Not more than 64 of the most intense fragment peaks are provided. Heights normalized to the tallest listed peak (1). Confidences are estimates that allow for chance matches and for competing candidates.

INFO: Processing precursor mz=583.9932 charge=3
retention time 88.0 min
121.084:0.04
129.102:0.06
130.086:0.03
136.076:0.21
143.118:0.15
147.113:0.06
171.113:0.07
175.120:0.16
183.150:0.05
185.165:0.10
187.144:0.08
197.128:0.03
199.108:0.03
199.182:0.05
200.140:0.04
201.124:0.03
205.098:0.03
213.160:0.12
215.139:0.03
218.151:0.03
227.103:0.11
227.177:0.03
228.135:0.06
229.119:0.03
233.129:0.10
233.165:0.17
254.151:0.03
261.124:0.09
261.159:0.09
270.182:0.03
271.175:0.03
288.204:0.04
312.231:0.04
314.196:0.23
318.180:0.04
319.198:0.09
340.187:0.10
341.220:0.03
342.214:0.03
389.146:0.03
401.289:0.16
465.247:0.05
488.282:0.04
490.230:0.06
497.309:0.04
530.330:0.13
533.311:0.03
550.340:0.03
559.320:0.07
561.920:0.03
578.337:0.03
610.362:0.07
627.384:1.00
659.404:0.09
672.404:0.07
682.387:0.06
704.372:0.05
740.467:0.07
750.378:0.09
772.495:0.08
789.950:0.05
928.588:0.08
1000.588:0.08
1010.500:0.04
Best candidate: FLFGIGDPYIPELIR [99%]
Chemical formula: C86H128N18O21 | Monoisotopic mass: 1748.9501 Da | Precursor error: +4.4 ppm | Matched intensity: 67% | Cleavages seen: 10 of 14 | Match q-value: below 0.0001 | Order not fixed by the main ion series: F1-L2, F3-G4, G6-D7, P8-Y9
Identified fragments:
136.076,imm Y
143.118,int GI-28
171.113,int GI
175.120,y1
199.108,int PE-28
199.182,int LI-28
205.098,int FG
227.103,int PE
227.177,int LI
228.135,int GIG
233.129,int PY-28
233.165,a2
261.124,int PY
261.159,b2
271.175,y2-17
288.204,y2
314.196,y5(2+)
318.180,int LFG
340.187,int IPE
401.289,y3
465.247,b4
530.330,y4
550.340,a5
578.337,b5
610.362,y5-17
627.384,y5
740.467,y6
750.378,b7
1000.588,y8
1010.500,b9

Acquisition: Protein digestion was performed with trypsin. Fragmentation used: HCD.